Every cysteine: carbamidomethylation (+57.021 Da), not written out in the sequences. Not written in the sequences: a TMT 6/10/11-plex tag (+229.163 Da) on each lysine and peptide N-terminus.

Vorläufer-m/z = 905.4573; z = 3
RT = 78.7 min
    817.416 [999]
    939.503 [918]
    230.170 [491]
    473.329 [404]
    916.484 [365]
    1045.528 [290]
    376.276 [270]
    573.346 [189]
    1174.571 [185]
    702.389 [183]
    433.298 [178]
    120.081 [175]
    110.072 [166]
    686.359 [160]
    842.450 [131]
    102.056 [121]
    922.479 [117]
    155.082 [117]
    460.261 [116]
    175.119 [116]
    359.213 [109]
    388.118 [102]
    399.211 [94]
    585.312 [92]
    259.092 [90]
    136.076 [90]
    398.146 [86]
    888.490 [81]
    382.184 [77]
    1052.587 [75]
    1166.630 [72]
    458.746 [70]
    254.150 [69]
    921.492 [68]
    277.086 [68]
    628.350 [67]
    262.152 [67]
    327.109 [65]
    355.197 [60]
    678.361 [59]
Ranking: {"ETIEDVEEM(+15.99)LNNLPGVTSVHSR": "very high"}
Modified residues: oxidation on M9 | Chemical formula: C111[13C]4H189N30[15N]O42S | Theoretical neutral mass: 2713.3432 Da | Precursor error: +2.5 ppm | Share of listed intensity explained: 78% | Bonds covered: 17 of 21 | Protein: 26S proteasome non-ATPase regulatory subunit 13 (Psmd13, Q9WVJ2) | Neutral mass: 2713.350 Da | Order not fixed by the main ion series: M9-N11, G15-V16, S18-V19
Explained peaks:
175.119 → y1
262.152 → y2
399.211 → y3
585.312 → y5
686.359 → y6
842.450 → y8
939.503 → y9
1052.587 → y10
1166.630 → y11
359.213 → b1
460.261 → b2
573.346 → b3
702.389 → b4
817.416 → b5
916.484 → b6
1045.528 → b7
1174.571 → b8
382.184 → y3-NH3
921.492 → y9-H2O
922.479 → y9-NH3
888.490 → a6
155.082 → PG internal
254.150 → PGV internal
259.092 → EE internal
277.086 → EM(+15.99) internal
355.197 → PGVT internal
102.056 → imm(E)
110.072 → imm(H)
230.170 → tag ion

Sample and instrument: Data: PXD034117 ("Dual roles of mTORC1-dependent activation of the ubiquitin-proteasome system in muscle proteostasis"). The sample analysed here came from Mus musculus. Peptides were produced with trypsin as the protease. Tandem mass spectra were obtained on Q Exactive HF.